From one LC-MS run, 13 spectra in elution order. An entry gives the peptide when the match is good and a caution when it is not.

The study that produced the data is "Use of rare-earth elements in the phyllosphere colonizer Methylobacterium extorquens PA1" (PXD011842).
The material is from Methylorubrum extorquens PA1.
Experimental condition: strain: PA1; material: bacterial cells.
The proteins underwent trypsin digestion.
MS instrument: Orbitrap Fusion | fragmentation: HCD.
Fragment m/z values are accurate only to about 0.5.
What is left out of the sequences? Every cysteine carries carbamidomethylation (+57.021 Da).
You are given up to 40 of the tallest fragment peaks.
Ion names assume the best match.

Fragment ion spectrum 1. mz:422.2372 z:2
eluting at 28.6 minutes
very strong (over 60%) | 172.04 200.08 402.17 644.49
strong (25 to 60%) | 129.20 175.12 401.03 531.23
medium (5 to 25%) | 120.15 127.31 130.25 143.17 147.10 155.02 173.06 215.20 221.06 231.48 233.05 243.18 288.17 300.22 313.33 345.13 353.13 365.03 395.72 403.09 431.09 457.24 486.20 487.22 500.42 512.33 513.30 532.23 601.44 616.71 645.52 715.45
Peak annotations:
175.12: y1 +R
288.17: y2 +L
644.49: y5 +NEI
715.45: y6 +A
200.08: b2 +QA
512.33: y4-H2O
513.30: y4-NH3
172.04: a2
645.52: y5 13C
Ranking: {"QANEILR": "moderate"}
Observed mass: 842.460 Da

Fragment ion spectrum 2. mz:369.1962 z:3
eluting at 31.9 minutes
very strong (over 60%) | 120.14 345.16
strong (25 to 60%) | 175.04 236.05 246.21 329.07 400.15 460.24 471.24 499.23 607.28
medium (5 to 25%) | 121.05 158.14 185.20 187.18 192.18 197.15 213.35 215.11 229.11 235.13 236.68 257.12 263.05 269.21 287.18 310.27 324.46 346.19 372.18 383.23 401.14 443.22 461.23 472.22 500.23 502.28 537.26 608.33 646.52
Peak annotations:
175.04: y1 +R
246.21: y2 +A
345.16: y3 +V
460.24: y4 +D
607.28: y5 +F
329.07: b3 +GRD
400.15: b4 +A
499.23: b5 +V
229.11: y2-NH3
443.22: y4-NH3
197.15: b2-NH3
383.23: b4-NH3
372.18: a4 or b7-H2O 2+
120.14: imm F
401.14: b4 13C
461.23: y4 13C
500.23: b5 13C
608.33: y5 13C
Ranking: {"GRDAVFDVAR": "very strong"}
Bonds covered: 7 of 9
Observed mass: 1104.567 Da

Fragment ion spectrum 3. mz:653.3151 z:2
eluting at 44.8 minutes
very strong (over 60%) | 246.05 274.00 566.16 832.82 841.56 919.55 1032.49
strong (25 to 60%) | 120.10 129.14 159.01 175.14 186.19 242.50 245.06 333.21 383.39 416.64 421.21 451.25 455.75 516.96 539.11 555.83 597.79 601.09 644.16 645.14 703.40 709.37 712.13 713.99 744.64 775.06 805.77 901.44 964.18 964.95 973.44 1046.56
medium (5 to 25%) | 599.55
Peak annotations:
175.14: y1 +R
566.16: y4 +YID
703.40: y5 +H
919.55: y7 +ES
1032.49: y8 +I
516.96: y8 2+
274.00: b2 +SW
601.09: y9-H2O 2+
246.05: a2
644.16: prec-H2O 2+
159.01: imm W
Ranking: {"SWIESHYIDR": "moderate"}
Observed mass: 1304.616 Da

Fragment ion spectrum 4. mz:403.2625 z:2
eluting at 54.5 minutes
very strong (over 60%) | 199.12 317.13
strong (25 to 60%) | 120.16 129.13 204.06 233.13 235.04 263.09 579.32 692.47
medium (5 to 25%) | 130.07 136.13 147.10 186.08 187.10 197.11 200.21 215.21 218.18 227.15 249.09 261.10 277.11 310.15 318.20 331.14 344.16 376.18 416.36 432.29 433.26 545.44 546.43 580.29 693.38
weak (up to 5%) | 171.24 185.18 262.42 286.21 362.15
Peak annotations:
147.10: y1 +K
204.06: y2 +G
317.13: y3 +L
416.36: y4 +V
579.32: y5 +Y
692.47: y6 +L
227.15: b2 +LL
129.13: y1-H2O
186.08: y2-H2O
199.12: a2
362.15: a3
136.13: imm Y
580.29: y5 13C
693.38: y6 13C
Ranking: {"LLYVLGK": "very strong"}
Bonds covered: 6 of 6
Observed mass: 804.510 Da

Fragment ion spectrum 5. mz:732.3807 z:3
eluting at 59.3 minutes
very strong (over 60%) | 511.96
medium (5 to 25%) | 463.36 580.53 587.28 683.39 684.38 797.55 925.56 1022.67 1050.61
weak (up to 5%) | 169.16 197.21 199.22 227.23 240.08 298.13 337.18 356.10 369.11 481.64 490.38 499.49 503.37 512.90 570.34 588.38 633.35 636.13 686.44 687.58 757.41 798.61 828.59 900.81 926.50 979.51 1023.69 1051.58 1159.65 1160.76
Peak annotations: none made
Ranking: unknown
Observed mass: 2194.120 Da

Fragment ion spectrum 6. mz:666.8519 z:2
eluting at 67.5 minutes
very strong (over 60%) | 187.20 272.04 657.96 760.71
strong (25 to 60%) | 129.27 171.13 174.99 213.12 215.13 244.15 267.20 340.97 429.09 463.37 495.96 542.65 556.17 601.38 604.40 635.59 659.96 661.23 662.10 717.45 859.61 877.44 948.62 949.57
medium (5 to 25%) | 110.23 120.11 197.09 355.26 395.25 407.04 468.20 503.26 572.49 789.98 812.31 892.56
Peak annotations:
604.40: y6
877.44: y8 +WS
948.62: y9 +A
215.13: b2 +TL
272.04: b3 +G
197.09: b2-H2O
187.20: a2
244.15: y2 or a3
657.96: prec-H2O 2+
Ranking: {"TLGLAWSGAMTPK": "strong"}
Bonds covered: 5 of 12
From protein: Hopanoid biosynthesis associated protein HpnK (Mchl_3765, B7KX59)
Taxon: Methylorubrum extorquens
Observed mass: 1331.689 Da

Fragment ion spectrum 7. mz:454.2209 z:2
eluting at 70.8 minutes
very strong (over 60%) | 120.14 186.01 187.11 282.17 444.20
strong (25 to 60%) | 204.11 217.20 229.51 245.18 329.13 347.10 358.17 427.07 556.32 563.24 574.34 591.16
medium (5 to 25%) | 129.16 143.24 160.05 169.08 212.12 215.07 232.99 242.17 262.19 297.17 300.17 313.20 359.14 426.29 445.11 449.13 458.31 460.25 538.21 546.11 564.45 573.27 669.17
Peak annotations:
204.11: y2 +QG
232.99: b2 +MT
347.10: b3 +N
444.20: b4 +P
591.16: b5 +F
186.01: y2-H2O
300.17: y3-NH3
215.07: b2-H2O
329.13: b3-H2O
426.29: b4-H2O
427.07: b4-NH3
573.27: b5-H2O
120.14: imm F
Ranking: {"MTNPFLQG": "strong"}
Bonds covered: 5 of 7
Observed mass: 906.427 Da

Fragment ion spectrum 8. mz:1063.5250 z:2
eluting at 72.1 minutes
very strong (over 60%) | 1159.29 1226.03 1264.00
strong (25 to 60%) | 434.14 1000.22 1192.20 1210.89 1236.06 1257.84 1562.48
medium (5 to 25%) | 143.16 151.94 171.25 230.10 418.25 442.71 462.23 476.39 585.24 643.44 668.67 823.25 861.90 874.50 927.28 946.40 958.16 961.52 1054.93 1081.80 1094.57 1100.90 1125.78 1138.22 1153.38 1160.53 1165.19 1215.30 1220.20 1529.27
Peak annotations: none made
Ranking: unidentified
Observed mass: 2125.035 Da

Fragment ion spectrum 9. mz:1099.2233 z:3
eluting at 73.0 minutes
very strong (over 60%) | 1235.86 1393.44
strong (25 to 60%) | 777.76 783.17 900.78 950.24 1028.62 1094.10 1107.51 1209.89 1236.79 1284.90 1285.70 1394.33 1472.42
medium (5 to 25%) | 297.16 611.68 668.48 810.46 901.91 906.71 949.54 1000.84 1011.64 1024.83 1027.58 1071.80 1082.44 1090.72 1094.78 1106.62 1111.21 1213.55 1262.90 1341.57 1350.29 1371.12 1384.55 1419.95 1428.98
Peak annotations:
668.48: y6
949.54: y18 2+
1027.58: y20 2+ +GV
1106.62: y22 2+ +AS
1284.90: y25 2+ +VEQ
1350.29: b28 2+
810.46: b9-NH3
783.17: y15 2+ or y7
1341.57: b28-NH3 2+ or b28-H2O 2+
Ranking: {"GPAQSASEVEQASGVSVFRPDGSTAPDAPVIIR": "weak"}
Observed mass: 3294.648 Da

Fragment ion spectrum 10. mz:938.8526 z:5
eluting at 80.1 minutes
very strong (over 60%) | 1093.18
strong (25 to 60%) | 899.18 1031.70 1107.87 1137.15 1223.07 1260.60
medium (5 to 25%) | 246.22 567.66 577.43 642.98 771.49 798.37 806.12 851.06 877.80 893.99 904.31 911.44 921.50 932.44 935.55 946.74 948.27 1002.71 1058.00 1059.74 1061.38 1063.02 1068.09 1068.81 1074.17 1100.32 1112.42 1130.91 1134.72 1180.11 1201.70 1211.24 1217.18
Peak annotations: none made
Ranking: no peptide assigned
Observed mass: 4689.227 Da

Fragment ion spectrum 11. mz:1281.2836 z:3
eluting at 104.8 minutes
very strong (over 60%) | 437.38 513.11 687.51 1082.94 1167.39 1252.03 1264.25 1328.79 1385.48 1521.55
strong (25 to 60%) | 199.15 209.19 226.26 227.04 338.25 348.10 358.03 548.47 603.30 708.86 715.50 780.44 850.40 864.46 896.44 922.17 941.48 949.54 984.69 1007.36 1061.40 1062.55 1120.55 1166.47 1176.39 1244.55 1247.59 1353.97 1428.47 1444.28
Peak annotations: none made
Ranking: unknown
Observed mass: 3840.829 Da

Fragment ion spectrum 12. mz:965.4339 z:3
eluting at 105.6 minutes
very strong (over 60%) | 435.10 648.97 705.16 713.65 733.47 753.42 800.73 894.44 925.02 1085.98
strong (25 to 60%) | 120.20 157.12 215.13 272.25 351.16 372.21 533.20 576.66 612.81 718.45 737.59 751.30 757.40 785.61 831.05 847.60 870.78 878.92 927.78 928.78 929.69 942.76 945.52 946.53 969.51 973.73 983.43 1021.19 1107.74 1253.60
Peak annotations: none made
Ranking: no confident match
Observed mass: 2893.280 Da

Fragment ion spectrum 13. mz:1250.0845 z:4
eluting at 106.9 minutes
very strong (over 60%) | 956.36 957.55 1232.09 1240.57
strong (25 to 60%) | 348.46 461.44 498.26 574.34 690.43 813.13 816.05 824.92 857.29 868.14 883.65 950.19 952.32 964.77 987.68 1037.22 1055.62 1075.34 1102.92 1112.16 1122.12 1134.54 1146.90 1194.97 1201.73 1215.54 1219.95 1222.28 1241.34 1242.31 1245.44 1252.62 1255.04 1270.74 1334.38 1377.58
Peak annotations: none made
Ranking: not identified
Observed mass: 4996.309 Da